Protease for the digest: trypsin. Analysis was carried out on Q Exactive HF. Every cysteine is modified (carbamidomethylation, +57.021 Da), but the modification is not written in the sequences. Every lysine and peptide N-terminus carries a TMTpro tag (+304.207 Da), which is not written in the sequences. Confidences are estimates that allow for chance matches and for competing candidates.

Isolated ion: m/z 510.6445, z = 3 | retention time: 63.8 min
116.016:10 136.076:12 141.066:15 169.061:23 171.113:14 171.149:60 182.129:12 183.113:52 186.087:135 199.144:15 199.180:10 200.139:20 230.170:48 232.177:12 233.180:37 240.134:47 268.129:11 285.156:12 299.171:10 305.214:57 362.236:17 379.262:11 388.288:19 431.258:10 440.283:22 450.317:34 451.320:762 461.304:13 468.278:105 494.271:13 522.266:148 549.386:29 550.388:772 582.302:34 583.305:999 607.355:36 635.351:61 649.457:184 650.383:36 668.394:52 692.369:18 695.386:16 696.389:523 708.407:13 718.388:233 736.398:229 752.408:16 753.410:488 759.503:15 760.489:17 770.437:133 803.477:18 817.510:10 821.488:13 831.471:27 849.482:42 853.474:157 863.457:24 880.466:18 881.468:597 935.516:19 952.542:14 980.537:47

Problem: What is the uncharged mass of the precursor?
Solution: Computed: 1528.912 Da. Method: (m/z − 1.00728) × 3.

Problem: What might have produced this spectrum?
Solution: YDLGQVVK
Assignment confidence: 0.99
Alternatives: nothing close

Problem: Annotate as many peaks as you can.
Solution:
136.076: imm Y
171.113: internal LG
171.149: internal VV-CO
186.087: internal GQ
199.144: internal VV
285.156: internal GQV
299.171: internal LGQ
305.214: intact tag
440.283: a1
451.320: y1
468.278: b1
550.388: y2
583.305: b2
649.457: y3
668.394: a3
696.389: b3
753.410: b4
759.503: y4-H2O
760.489: y4-NH3
817.510: y5-NH3
853.474: a5
863.457: b5-H2O
881.468: b5
952.542: a6
980.537: b6

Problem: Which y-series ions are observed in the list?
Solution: y1, y2 and y3.

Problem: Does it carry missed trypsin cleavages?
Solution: Count: 0.

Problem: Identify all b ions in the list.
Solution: b1, b2, b3, b4, b5 and b6.

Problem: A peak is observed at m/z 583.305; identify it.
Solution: Identity of m/z 583.305: b2 - the first 2 residues (YD), charge 1+.